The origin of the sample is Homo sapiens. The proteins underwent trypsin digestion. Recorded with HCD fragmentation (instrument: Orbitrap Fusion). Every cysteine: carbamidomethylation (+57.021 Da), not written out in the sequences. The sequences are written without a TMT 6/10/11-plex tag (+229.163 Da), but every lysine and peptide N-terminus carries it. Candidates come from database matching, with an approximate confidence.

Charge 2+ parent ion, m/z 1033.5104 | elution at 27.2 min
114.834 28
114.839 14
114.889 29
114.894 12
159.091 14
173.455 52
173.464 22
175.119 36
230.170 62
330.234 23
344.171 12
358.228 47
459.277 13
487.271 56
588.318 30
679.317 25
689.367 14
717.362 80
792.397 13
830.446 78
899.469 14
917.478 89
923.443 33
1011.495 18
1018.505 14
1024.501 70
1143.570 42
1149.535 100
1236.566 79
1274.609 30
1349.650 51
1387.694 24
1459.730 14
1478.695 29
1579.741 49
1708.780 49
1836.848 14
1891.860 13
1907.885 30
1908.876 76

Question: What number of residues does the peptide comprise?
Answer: 16 residues in total.

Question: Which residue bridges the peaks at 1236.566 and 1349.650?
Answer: Gap 113.084: leucine or isoleucine (L/I), residue mass 113.084.

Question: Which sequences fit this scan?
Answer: QETELSPEMISSGSWR
Chance of being right: 99%

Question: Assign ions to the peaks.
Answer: 159.091 imm. W, 175.119 y1, 230.170 cleaved tag, 330.234 a1, 344.171 y2-NH3, 358.228 b1, 459.277 a2, 487.271 b2, 588.318 b3, 679.317 y6, 689.367 a4, 717.362 b4, 792.397 y7, 830.446 b5, 899.469 b6-H2O, 917.478 b6, 923.443 y8, 1024.501 precursor-H2O^2+, 1143.570 b8, 1149.535 y10, 1236.566 y11, 1274.609 b9, 1349.650 y12, 1387.694 b10, 1478.695 y13, 1579.741 y14, 1708.780 y15

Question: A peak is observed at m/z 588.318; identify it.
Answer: m/z 588.318 is assigned as b3, that is, the first 3 residues (QET), charge 1+.